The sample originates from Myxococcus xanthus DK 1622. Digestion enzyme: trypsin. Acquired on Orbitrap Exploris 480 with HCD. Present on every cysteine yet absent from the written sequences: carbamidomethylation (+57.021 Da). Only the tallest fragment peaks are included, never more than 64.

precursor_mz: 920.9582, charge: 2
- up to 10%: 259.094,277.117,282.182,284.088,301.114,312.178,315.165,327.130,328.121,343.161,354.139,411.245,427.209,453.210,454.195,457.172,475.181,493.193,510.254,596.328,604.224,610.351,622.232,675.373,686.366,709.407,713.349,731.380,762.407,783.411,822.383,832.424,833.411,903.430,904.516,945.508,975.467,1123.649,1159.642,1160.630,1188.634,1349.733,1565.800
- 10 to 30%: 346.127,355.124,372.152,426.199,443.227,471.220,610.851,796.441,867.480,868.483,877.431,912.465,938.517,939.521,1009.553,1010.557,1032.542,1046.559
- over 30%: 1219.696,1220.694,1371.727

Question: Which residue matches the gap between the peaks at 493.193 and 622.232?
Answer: A difference of 129.039 is observed; it matches glutamate (E), residue mass 129.043.

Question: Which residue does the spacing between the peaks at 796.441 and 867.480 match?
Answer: Measured gap 71.039 versus residue mass 71.037: a match to alanine (A).

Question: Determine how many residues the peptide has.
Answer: Peptide length = 17 residues.

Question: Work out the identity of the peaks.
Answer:
277.117 → b2+
282.182 → PLA internal
312.178 → y2+
346.127 → SEE internal
411.245 → y3+
475.181 → b4-H2O+
493.193 → b4+
596.328 → y5+
604.224 → b5-H2O+
610.351 → y12++
622.232 → b5+
709.407 → y6+
796.441 → y7+
867.480 → y8+
912.465 → precursor-NH3++
938.517 → y9+
939.521 → y9+ 13C
1009.553 → y10+
1219.696 → y12+

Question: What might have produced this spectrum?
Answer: EFSEEPLAAASLGQVHR (confidence 90%)